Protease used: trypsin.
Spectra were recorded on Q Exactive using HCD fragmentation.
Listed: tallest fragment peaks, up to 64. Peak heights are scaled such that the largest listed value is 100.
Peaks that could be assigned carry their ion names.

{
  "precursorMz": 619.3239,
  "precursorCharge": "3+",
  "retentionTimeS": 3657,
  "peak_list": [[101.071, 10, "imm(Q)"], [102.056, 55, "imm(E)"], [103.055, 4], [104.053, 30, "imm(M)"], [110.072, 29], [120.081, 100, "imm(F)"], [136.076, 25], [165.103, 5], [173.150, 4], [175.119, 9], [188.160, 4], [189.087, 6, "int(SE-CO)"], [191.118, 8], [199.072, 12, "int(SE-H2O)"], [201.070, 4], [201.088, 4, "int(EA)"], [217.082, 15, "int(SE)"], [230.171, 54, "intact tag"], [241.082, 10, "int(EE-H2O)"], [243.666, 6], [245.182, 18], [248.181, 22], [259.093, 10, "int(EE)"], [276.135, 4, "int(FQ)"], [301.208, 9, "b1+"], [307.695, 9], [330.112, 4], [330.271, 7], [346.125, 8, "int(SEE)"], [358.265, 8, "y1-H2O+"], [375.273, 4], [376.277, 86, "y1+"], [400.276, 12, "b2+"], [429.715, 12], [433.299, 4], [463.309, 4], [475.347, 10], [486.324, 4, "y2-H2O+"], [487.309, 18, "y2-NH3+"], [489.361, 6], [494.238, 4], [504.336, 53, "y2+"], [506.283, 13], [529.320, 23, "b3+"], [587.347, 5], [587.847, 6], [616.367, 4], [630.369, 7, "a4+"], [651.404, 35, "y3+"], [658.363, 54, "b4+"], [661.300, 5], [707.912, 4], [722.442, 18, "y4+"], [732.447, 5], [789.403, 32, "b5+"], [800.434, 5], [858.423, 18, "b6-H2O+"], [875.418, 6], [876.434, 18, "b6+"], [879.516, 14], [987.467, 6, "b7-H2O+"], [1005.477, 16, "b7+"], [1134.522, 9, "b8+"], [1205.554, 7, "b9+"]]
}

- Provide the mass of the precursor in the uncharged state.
  The calculation (m/z − 1.00728) × 3 returns 1854.950 Da.

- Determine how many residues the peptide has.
  Residues: 12.

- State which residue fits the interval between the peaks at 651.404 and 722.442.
  Peak-to-peak difference 71.038; matches alanine (A), residue mass 71.037.

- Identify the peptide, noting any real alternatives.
  [TMT6plex]-AVEEMSEEAFQK[TMT6plex]
P(correct): 99%
Not ruled out: none

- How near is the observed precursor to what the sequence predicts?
  The mass error is +3.2 ppm, as the calculated m/z is 619.3219.

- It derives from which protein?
  Insulin-degrading enzyme (IDE, I3KC23), residues 862 to 873.